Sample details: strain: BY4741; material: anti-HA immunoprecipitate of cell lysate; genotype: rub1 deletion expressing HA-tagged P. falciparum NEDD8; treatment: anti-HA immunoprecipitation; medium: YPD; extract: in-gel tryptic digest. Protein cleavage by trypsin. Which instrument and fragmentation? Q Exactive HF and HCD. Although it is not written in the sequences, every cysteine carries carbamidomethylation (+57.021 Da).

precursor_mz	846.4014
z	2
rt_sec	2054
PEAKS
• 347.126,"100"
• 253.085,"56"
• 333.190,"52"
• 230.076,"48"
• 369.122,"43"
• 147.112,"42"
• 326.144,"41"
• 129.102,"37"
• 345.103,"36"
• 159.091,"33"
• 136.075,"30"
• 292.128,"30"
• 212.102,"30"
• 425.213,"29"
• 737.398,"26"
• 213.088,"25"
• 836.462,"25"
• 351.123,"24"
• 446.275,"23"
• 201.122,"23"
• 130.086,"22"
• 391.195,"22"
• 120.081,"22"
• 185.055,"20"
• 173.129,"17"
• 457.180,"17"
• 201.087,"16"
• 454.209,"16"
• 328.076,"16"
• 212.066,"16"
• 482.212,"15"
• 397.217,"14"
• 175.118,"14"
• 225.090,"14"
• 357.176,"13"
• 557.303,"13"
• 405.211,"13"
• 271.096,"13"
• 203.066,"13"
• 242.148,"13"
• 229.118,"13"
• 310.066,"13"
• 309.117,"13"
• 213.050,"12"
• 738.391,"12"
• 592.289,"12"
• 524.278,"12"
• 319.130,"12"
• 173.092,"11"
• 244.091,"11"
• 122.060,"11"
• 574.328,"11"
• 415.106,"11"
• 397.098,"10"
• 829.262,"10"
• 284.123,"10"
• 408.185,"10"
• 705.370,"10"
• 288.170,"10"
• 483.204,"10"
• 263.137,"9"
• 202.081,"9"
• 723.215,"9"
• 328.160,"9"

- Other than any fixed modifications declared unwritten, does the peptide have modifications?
  Nope.

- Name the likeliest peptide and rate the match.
  DNDSPNNVVYQLWK [99%]

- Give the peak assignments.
  y1-H2O	129.102
y1-NH3	130.086
immonium Y	136.075
y1	147.112
immonium W	159.091
a2	202.081
b2-H2O	212.066
b2-NH3	213.050
b2	230.076
internal PNN	326.144
b3-NH3	328.076
internal NNV	328.160
y2	333.190
b3	345.103
internal VYQ	391.195
internal YQL	405.211
b4-NH3	415.106
internal PNNV	425.213
y3	446.275
internal PNNVV	524.278
y4-NH3	557.303
y4	574.328
y5	737.398
y6	836.462

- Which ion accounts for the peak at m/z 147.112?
  m/z 147.112 is assigned as y1, that is, the last residue (K), charge 1+.